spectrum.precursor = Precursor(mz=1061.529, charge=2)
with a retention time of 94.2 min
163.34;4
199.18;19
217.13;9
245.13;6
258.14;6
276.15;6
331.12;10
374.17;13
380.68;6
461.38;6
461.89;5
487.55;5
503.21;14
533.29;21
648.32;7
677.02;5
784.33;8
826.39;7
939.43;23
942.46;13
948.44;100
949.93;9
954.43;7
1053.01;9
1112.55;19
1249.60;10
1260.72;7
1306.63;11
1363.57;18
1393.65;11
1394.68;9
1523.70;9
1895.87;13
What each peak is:
a2: 199.18
internal PF-CO: 217.13
internal PF: 245.13
y2-H2O: 258.14
y2: 276.15
internal PFE: 374.17
internal PFEE: 503.21
y4: 533.29
y5: 648.32
y14^2: 826.39
y16-H2O^2: 939.43
y7: 942.46
y16^2: 948.44
prec-NH3^2: 1053.01
y9: 1112.55
y10: 1249.60
y11: 1306.63
y12: 1393.65
y16: 1895.87
Likeliest peptide: LIPFEESGHGLFFDEKEK [near certain]
Monoisotopic mass: 2121.0419 Da
Share of listed intensity explained: 74%
Taxon: Bacillus atrophaeus

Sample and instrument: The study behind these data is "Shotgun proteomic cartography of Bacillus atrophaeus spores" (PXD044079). This one is from Bacillus atrophaeus ATCC 9372. Conditions of this sample: strain: ATCC 9372; material: spores; extract: SDS-PAGE single band, trypsin digest. Protease for the digest: trypsin. Source instrument: Q Exactive HF.